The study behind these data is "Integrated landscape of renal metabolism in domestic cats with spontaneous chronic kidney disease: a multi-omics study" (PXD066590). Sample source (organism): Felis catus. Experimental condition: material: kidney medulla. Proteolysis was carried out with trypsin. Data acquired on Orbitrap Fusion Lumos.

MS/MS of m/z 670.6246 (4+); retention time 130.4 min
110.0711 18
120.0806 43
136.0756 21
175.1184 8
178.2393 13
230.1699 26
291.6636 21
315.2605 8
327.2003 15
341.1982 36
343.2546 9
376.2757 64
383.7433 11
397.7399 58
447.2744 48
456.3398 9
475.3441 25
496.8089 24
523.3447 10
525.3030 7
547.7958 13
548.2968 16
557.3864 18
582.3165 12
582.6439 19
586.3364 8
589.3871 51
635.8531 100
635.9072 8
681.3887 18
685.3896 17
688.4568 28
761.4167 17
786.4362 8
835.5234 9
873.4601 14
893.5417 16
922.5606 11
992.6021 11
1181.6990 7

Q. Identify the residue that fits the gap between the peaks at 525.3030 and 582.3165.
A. Gap: 57.0135 | Match: glycine (G) | Residue mass: 57.0215

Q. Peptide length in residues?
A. Peptide length = 21 residues.

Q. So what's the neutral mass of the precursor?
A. The expression (m/z − 1.00728) × 4 evaluates to 2678.469 Da.

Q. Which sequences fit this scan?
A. (tmt)-GTHGVIVVYDVTSAESFVNVK(tmt)
How sure: near certain

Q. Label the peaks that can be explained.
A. y1+ at 376.2757, y2+ at 475.3441, y3+ at 589.3871, y4+ at 688.4568, y5+ at 835.5234, y6+ at 922.5606, b3+ at 525.3030, b4+ at 582.3165, b4++ at 291.6636, b5+ at 681.3887, b5++ at 341.1982, b6++ at 397.7399, b7+ at 893.5417, b7++ at 447.2744, b8+ at 992.6021, b8++ at 496.8089, b10++ at 635.8531, b11++ at 685.3896, Imm-H at 110.0711, Imm-F at 120.0806, Imm-Y at 136.0756, whole tag at 230.1699

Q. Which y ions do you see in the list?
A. y1, y2, y3, y4, y5 and y6.

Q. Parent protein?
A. RAB35, member RAS onco family (RAB35, A0ABI7ZWH5), residues 258 to 278.

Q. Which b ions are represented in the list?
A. b3, b4, b5, b6, b7, b8, b10 and b11.